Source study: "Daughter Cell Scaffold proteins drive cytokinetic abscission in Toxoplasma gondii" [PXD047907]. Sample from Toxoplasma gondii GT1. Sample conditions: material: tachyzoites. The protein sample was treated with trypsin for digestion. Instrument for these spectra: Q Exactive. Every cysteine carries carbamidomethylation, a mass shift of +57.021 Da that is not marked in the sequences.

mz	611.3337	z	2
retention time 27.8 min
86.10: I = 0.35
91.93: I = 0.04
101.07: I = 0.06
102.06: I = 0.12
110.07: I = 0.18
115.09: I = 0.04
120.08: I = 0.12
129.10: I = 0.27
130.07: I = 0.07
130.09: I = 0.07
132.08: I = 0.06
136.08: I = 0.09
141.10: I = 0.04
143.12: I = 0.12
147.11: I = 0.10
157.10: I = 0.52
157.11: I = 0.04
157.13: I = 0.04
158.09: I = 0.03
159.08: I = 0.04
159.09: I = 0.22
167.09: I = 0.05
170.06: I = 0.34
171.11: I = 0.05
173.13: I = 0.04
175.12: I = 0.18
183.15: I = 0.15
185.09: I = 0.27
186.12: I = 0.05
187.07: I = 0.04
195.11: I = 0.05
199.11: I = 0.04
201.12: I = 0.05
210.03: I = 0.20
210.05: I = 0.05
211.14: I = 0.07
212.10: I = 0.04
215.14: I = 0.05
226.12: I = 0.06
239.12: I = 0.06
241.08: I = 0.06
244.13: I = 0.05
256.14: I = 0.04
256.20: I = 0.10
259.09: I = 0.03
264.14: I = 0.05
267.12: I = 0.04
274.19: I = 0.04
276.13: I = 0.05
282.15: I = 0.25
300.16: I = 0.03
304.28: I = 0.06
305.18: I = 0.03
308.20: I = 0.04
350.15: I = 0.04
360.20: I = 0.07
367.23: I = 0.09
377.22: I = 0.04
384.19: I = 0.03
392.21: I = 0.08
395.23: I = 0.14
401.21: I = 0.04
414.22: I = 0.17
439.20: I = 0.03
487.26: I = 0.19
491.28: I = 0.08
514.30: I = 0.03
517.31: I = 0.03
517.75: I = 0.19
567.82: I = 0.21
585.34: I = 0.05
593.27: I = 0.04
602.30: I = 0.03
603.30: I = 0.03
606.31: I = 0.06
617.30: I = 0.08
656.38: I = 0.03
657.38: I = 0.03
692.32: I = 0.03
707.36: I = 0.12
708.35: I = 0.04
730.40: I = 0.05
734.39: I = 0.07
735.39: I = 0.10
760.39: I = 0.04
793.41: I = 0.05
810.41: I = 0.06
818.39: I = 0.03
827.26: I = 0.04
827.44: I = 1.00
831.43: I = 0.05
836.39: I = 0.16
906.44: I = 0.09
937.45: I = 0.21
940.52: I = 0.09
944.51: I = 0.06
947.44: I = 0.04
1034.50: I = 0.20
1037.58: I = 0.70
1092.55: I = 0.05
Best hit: SPPLPLQEQGR [secure]
Elemental formula: C53H88N16O17 | Share of listed intensity explained: 46% | Source protein: Uncharacterized protein (TGGT1_240060, S7W054) | Neutral mass: 1220.653 Da | Order not fixed by the main ion series: P5-L6, Q7-E8, Q9-G10
Fragment assignments: immonium L/I (86.10) | immonium Q (101.07) | immonium E (102.06) | a2 (157.10) | y1-NH3 (158.09) | y1 (175.12) | internal PL-CO (183.15) | b2 (185.09) | internal PP (195.11) | internal PL (211.14) | b3-H2O (264.14) | b3 (282.15) | internal PPL (308.20) | y3 (360.20) | a4 (367.23) | b4-H2O (377.22) | b4 (395.23) | y7++ (414.22) | y10++ (567.82) | y5 (617.30) | y7-NH3 (810.41) | y7 (827.44) | y8 (940.52) | y9 (1037.58)